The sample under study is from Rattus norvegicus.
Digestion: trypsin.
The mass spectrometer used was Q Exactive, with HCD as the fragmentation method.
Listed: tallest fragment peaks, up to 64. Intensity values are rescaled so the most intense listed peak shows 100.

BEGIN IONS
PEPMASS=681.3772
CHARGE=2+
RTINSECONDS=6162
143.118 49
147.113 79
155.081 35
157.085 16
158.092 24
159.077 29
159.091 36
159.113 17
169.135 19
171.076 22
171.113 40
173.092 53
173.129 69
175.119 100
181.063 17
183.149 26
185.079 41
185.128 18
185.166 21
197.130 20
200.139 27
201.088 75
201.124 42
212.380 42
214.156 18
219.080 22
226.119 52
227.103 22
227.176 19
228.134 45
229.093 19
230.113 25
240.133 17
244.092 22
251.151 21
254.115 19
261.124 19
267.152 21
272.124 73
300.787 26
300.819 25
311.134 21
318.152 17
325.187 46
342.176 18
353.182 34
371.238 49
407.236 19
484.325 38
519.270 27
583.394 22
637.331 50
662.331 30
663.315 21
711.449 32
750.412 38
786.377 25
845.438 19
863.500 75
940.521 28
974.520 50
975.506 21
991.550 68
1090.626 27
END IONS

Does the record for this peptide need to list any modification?
No.

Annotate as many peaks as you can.
147.113: y1, 637.331: y5, 750.412: y6, 863.500: y7, 991.550: y8, 1090.626: y9, 201.088: b2, 272.124: b3, 974.520: y8-NH3, 254.115: b3-H2O, 353.182: b4-H2O, 173.092: a2, 342.176: internal-INN

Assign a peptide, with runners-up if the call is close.
EAAVQLINNYVK
ID confidence: very high
Alternatives: none close